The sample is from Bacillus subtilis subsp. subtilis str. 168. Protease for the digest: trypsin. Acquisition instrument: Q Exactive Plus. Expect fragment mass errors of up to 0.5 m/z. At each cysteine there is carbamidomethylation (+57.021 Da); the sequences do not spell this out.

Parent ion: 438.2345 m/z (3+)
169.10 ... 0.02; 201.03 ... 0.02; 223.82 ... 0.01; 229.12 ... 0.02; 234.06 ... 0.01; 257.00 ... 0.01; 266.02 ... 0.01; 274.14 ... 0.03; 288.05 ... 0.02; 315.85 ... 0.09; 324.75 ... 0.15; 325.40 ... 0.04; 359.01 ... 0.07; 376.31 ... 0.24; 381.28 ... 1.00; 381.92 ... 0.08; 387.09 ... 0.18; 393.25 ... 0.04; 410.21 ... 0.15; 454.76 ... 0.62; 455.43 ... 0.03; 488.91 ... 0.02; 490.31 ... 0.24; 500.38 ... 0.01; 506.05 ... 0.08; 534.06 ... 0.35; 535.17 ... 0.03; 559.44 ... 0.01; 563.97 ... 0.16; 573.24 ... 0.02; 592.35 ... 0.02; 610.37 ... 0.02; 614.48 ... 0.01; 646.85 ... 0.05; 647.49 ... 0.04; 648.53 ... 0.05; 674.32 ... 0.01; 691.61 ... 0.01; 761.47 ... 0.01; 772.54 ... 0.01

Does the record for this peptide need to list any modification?
No, none.

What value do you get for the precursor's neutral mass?
Subtract 1.00728 from the m/z and multiply the result by 3: 1311.682 Da.

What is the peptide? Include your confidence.
EGFAFITTGNKK [99%]

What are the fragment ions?
381.28 y7^2+
454.76 y8^2+
534.06 b5-18
376.31 y10^3+
490.31 y9^2+
387.09 b4-18
563.97 y10^2+
324.75 y6^2+
315.85 y6-18^2+
648.53 y6
274.14 y5^2+
535.17 b5-18 13C
592.35 y11^2+

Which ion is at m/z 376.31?
m/z 376.31 corresponds to y10^3+, i.e. the last 10 residues (FAFITTGNKK), charge 3+.

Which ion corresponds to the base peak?
m/z 381.28 is due to y7^2+, that is, the last 7 residues (ITTGNKK), charge 2+.

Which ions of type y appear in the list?
y5, y6, y7, y8, y9, y10 and y11.

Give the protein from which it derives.
Methyl-accepting chemotaxis protein TlpB (tlpB, P39217), residues 200 to 211.